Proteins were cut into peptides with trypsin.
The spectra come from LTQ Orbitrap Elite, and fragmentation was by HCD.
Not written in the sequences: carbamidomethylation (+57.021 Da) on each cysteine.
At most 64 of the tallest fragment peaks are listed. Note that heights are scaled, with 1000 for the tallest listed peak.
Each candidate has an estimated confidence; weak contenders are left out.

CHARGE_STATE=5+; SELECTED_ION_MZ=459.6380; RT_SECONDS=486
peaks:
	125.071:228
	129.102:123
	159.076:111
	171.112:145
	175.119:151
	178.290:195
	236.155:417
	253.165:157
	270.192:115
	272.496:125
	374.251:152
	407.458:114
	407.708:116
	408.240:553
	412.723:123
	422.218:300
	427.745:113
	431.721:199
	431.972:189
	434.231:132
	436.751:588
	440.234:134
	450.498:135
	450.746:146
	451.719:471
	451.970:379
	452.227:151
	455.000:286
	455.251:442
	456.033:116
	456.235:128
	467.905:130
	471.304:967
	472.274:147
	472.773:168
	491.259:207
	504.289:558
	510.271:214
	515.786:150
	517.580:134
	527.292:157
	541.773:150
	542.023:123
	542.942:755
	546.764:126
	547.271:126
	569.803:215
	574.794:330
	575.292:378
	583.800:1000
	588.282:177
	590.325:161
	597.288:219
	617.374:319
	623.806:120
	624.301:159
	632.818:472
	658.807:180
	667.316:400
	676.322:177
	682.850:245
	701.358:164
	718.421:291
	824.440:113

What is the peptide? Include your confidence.
- LRQEQENHGTASAGPTLSNRK (0.99)

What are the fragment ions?
129.102  y(1)-H2O
253.165  b(2)-NH3
270.192  b(2)
272.496  y(7)+++
408.240  y(7)++
427.745  y(8)-H2O++
436.751  y(8)++
456.033  parent-H2O^5
456.235  parent-NH3^5
472.274  y(9)++
472.773  y(9)++ isotope
504.289  y(4)
510.271  b(4)-NH3
515.786  y(10)++
527.292  b(4)
546.764  b(9)++
547.271  y(16)+++
588.282  b(10)-H2O++
597.288  b(10)++
617.374  y(5)
623.806  b(11)-H2O++
667.316  b(12)-H2O++
676.322  b(12)++
718.421  y(6)

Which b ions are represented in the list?
b2, b4, b9, b10 and b12.

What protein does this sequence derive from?
Protein phosphatase Slingshot homolog 2 (Ssh2, Q5SW75), residues 877 to 897.